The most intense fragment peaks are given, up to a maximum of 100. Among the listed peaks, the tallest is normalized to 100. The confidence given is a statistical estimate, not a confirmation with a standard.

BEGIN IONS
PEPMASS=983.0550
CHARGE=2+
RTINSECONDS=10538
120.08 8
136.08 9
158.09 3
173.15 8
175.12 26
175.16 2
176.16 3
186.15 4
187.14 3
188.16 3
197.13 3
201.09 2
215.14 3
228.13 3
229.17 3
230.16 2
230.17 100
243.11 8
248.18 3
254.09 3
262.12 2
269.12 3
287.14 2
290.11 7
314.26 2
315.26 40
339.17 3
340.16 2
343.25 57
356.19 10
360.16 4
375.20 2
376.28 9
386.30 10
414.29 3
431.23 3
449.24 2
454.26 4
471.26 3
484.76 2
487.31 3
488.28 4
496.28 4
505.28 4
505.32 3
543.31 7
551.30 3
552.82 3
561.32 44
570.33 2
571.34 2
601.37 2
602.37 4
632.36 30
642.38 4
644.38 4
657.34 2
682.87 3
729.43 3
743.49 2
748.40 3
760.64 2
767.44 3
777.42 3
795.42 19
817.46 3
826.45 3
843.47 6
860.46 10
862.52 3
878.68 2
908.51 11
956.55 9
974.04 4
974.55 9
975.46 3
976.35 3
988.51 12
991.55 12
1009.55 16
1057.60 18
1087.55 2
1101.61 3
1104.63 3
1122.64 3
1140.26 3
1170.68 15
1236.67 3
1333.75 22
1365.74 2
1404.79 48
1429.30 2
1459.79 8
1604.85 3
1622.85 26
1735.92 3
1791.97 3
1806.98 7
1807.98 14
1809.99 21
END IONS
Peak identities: 136.08 = Imm-Y, 158.09 = y1-NH3, 175.12 = y1, 187.14 = internal LT-CO, 197.13 = internal LT-H2O, 201.09 = internal AE, 215.14 = internal LT, 228.13 = internal IN, 230.17 = cleaved tag, 243.11 = internal NQ, 262.12 = internal W(diox)A-CO, 287.14 = y2-NH3, 290.11 = internal W(diox)A, 315.26 = a1, 343.25 = b1, 356.19 = internal INQ, 375.20 = y3, 449.24 = internal AYLT, 471.26 = y4-NH3, 488.28 = y4, 543.31 = b2-H2O, 561.32 = b2, 601.37 = y5, 632.36 = b3, 729.43 = y6, 777.42 = b4-H2O, 795.42 = b4, 826.45 = y7-NH3, 843.47 = y7, 908.51 = b5, 956.55 = y8, 974.04 = precursor-H2O++, 974.55 = precursor-NH3++, 991.55 = b6-H2O, 1009.55 = b6, 1057.60 = y9, 1104.63 = b7-H2O, 1122.64 = b7, 1170.68 = y10, 1236.67 = b8, 1333.75 = y11, 1404.79 = y12, 1604.85 = y13-H2O, 1622.85 = y13
Likeliest peptide: (tmt)-LW(diox)AYLTINQLLAER, highly likely
PTMs: a TMT 6/10/11-plex tag on the N-terminus and dioxidation on W2
Monoisotopic mass: 1964.0934 Da
Precursor mass error: +1.0 ppm
Matched intensity: 72%
From protein: Inter-alpha-trypsin inhibitor heavy chain H2 (ITIH2, P19823)
Measured neutral mass: 1964.095 Da
Residues whose order the peaks leave open: A12-E13

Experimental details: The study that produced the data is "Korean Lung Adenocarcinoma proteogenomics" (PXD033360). The origin of the sample is Homo sapiens. Enzyme: trypsin. Acquired on Q Exactive with HCD.